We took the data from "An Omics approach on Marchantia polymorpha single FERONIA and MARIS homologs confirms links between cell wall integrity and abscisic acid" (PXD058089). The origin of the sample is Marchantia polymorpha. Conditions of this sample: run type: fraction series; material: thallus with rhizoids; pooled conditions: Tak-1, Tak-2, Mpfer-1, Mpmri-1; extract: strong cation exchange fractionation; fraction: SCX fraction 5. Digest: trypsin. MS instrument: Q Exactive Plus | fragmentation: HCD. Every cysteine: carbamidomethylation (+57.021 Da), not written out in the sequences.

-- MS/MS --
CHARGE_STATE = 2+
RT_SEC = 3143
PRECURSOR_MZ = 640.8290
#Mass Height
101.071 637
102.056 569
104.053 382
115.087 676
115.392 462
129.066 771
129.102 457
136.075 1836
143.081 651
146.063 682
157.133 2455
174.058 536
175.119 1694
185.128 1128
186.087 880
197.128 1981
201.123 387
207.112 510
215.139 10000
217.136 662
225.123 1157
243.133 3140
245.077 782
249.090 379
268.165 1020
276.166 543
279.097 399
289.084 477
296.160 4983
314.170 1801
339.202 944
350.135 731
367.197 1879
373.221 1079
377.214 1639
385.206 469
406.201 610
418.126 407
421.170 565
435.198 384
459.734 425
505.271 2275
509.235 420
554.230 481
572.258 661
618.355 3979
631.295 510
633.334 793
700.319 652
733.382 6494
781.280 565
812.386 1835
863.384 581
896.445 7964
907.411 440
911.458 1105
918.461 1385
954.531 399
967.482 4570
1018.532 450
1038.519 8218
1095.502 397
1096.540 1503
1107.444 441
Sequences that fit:
1) EIAAYDIQTTR, 99%
Theoretical neutral mass: 1279.6408 Da
Precursor mass error: +2.0 ppm
Explained intensity: 72%
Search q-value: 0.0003
Peak labels:
215.139: a2+
1038.519: y9+
896.445: y7+
733.382: y6+
296.160: b3-H2O+
967.482: y8+
618.355: y5+
243.133: b2+
157.133: int IA-CO
505.271: y4+
367.197: y6++
136.075: imm Y
314.170: b3+
175.119: y1+
377.214: y3+
225.123: b2-H2O+
185.128: int IA
350.135: int AYD
115.087: int AA-CO
143.081: int AA
101.071: imm Q
102.056: a1+
421.170: int AAYD
276.166: y2+
385.206: b4+
279.097: int YD